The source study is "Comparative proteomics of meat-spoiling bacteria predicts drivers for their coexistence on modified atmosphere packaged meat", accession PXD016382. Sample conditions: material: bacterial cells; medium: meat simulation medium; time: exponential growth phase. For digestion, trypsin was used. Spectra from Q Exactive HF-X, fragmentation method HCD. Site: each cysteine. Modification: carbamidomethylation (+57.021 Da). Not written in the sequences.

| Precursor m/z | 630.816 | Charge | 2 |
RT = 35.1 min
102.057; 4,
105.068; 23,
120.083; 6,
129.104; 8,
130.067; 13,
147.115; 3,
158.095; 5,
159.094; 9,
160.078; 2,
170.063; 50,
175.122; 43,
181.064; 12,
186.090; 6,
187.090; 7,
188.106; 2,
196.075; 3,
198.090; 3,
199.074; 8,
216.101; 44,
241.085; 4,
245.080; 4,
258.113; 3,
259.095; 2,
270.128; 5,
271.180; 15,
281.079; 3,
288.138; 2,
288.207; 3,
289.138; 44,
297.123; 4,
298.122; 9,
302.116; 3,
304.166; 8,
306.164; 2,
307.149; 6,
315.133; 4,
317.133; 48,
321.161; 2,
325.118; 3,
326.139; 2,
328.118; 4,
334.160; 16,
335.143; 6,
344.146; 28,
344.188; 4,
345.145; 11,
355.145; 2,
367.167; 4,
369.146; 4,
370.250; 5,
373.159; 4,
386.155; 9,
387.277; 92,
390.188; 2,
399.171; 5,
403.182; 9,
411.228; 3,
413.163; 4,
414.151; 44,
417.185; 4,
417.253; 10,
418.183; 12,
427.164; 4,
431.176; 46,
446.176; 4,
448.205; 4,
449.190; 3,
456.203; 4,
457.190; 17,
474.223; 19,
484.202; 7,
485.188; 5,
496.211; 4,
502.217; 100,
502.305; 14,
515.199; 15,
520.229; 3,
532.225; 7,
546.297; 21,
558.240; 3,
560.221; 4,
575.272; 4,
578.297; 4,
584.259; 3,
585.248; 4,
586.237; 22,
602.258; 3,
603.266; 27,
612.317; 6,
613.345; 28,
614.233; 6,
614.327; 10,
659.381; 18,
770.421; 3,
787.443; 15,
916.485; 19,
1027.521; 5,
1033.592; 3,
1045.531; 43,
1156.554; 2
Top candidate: SQEEQIEIER (prob. 99%)
Chemical formula: C51H85N15O22
Monoisotopic mass: 1259.5994 Da
Matched intensity: 22%
Backbone bonds with an ion: 8 of 9
Observed mass: 1259.617 Da
Residues whose order the peaks leave open: S1-Q2
Assignments:
  216.101 b2
  175.122 y1
  1045.531 y8
  546.297 y4
  916.485 y7
  659.381 y5
  787.443 y6
  345.145 b3
  417.253 y3
  199.074 b2-NH3
  304.166 y2
  158.095 y1-NH3
  1027.521 y8-H2O
  328.118 b3-NH3
  102.057 imm(E)
  578.297 y9-H2O++
  198.090 b2-H2O
  770.421 y6-NH3
  188.106 a2